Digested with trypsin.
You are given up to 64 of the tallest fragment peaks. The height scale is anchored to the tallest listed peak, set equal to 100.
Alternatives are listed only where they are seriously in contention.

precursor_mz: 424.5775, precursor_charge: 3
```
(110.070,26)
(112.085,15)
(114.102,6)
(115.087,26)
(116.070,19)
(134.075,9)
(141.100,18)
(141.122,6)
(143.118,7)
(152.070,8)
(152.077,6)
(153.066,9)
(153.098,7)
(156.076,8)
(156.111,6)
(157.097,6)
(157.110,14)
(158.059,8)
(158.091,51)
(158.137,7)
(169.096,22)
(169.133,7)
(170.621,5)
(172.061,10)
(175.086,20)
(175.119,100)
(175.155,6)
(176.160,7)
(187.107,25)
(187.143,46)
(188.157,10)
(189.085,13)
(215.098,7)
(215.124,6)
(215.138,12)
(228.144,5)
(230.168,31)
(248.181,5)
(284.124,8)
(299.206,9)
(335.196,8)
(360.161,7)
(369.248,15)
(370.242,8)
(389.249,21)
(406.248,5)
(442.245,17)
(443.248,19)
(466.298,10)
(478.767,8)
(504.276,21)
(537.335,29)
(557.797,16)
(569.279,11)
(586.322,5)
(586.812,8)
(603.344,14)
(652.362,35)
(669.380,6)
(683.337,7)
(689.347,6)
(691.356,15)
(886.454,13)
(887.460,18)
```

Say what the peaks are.
175.119 y1 +R, 389.249 y3 +TL, 504.276 y4 +D, 603.344 y5 +V, 886.454 y8 +PAD, 669.380 b4, 335.196 b4^2, 442.245 b6^2 +VD, 157.110 y1-H2O, 158.091 y1-NH3, 586.322 y5-NH3, 466.298 b2-NH3, 537.335 b3-NH3, 652.362 b4-NH3, 284.124 int(PAD), 112.085 imm(R-NH3), 230.168 whole tag

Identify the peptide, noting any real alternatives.
(tmt)-RPADVDTLR (confidence 99%)

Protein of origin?
Oxidoreductase (HaLaN_27965, A0A6A0ABA1, Haematococcus lacustris), residues 45 to 53.

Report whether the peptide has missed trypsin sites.
Zero missed sites.

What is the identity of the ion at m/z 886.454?
For m/z 886.454, the assignment is y8: the last 8 residues (PADVDTLR), charge 1+.

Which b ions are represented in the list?
b4 and b6.